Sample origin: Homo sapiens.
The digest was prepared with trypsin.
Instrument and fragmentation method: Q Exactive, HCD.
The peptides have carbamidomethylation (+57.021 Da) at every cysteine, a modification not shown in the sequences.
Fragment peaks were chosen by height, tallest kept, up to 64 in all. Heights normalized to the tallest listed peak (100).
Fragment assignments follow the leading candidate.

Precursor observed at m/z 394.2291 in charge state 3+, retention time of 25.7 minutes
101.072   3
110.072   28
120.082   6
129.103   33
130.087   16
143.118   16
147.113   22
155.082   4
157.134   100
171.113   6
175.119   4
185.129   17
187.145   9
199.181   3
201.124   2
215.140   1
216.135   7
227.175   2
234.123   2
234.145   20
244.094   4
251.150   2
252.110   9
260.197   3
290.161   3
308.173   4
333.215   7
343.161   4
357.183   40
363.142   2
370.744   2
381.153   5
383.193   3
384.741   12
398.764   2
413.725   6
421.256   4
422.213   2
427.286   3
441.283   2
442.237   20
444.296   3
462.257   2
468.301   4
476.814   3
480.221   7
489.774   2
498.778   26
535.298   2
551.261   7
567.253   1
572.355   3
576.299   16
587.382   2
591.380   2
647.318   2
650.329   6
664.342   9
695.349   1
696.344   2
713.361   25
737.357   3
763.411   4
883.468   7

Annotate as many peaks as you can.
147.113 = y1 +K; 234.145 = y2 +S; 333.215 = y3 +V; 462.257 = y4 +E; 576.299 = y5 +N; 713.361 = y6 +H; 357.183 = y6^2+; 413.725 = y7^2+ +I; 883.468 = y8 +G; 442.237 = y8^2+; 498.778 = y9^2+ +L; 185.129 = b2 +AI; 129.103 = y1-18; 130.087 = y1-17; 216.135 = y2-18; 695.349 = y6-18; 489.774 = y9-18^2+; 157.134 = a2; 143.118 = int(LG-28); 171.113 = int(LG); 199.181 = int(IL-28); 227.175 = int(IL); 244.094 = int(NE); 251.150 = int(IH); 252.110 = int(HN); 308.173 = int(GIH); 343.161 = int(NEV); 363.142 = int(HNE-18); 381.153 = int(HNE); 421.256 = int(LGIH); 422.213 = int(GIHN); 480.221 = int(HNEV); 110.072 = Imm-H

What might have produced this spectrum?
1) AILGIHNEVSK - 99%

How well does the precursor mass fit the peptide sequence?
We calculate m/z 394.2277, so the error is +3.6 ppm.

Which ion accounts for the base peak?
m/z 157.134 represents a2, namely the first 2 residues (AI), charge 1+, minus CO.

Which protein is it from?
Alpha-actinin-1 (ACTN1, P12814), residues 567 to 577.

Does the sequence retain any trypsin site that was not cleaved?
Missed cleavages: none.